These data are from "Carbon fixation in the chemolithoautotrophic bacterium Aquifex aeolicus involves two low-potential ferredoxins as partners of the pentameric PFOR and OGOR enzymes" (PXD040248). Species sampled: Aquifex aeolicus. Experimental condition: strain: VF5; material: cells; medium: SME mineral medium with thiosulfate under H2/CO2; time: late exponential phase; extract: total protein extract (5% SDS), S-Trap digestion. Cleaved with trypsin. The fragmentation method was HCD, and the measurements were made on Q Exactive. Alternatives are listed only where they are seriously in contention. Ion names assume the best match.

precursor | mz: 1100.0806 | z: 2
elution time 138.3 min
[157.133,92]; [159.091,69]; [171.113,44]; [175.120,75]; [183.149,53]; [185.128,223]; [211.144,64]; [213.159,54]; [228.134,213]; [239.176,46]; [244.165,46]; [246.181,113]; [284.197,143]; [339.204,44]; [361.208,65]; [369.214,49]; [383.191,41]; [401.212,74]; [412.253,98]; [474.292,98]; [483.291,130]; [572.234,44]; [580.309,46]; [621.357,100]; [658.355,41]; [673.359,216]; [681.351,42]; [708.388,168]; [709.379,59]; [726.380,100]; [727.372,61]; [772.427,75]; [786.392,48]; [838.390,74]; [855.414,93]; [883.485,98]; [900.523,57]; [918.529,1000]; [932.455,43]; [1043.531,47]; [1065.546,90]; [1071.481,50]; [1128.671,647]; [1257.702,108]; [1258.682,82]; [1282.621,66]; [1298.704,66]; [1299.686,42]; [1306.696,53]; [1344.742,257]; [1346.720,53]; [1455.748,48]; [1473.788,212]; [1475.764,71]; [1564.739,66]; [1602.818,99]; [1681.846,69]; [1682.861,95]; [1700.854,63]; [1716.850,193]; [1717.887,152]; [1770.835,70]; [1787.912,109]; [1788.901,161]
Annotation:
mz,ion
157.133,a_2
183.149,PI-CO internal
185.128,b_2
211.144,PI internal
213.159,LV internal
228.134,VQ internal
246.181,y_2
284.197,b_3
361.208,y_3
412.253,b_4
474.292,y_4
483.291,b_5
580.309,b_6-NH3
621.357,y_5
673.359,PLSFLD internal
708.388,y_6
726.380,b_7
838.390,b_8-NH3
855.414,b_8
900.523,y_8-H2O
918.529,y_8
1071.481,b_10
1128.671,y_10
1257.702,y_11
1344.742,y_12
1455.748,y_13-H2O
1473.788,y_13
1602.818,y_14
1716.850,y_15
1787.912,y_16
1788.901,y_16 M+1
Peptide: ALVQANEESEPIPLSFLDVK - 0.99
Mods: none; Calculated monoisotopic mass: 2198.1471 Da; Precursor mass error: -0.2 ppm; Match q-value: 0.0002; Source protein: Dihydroorotate dehydrogenase electron transfer subunit iron-sulphur cluster binding domain-containing protein (aq_2098, O67867); Position in protein: 33-52; Residues the ladder does not order: A1-L2, P11-I12, P13-L14, V19-K20